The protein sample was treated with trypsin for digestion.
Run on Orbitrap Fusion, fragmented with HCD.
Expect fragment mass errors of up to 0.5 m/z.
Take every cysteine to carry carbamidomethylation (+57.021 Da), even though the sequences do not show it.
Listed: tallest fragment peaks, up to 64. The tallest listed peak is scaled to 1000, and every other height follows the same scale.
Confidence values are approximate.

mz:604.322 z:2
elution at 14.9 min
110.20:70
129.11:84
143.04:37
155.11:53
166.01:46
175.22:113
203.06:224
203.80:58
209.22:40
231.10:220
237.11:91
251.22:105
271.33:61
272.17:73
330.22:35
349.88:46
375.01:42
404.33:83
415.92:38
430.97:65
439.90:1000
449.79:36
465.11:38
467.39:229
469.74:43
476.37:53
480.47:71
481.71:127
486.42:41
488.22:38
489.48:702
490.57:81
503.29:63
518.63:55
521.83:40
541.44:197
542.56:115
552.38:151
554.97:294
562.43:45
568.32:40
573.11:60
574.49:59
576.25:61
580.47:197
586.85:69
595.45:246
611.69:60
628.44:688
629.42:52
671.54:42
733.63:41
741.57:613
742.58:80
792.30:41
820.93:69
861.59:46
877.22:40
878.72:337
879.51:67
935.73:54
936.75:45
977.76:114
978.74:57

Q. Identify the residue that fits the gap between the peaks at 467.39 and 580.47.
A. Gap 113.08: leucine or isoleucine (L/I), residue mass 113.08.

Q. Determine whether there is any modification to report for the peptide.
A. Modifications to report: none.

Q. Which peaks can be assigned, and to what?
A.
175.22: y1
404.33: y4
541.44: y5
271.33: y5^2
628.44: y6
741.57: y7
878.72: y8
439.90: y8^2
977.76: y9
489.48: y9^2
554.97: y10^2
231.10: b2
467.39: b4
580.47: b5
562.43: b5-18
595.45: parent-18^2
110.20: immonium H
629.42: y6+i
742.58: y7+i
978.74: y9+i

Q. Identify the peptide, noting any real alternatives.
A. VMVHLSHGTAR (confidence 99%)

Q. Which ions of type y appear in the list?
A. y1, y4, y5, y6, y7, y8, y9 and y10.

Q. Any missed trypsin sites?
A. Missed sites: 0.

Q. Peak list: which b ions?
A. b2, b4 and b5.

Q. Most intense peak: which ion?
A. The ion y8^2 accounts for m/z 439.90: the last 8 residues (HLSHGTAR), charge 2+.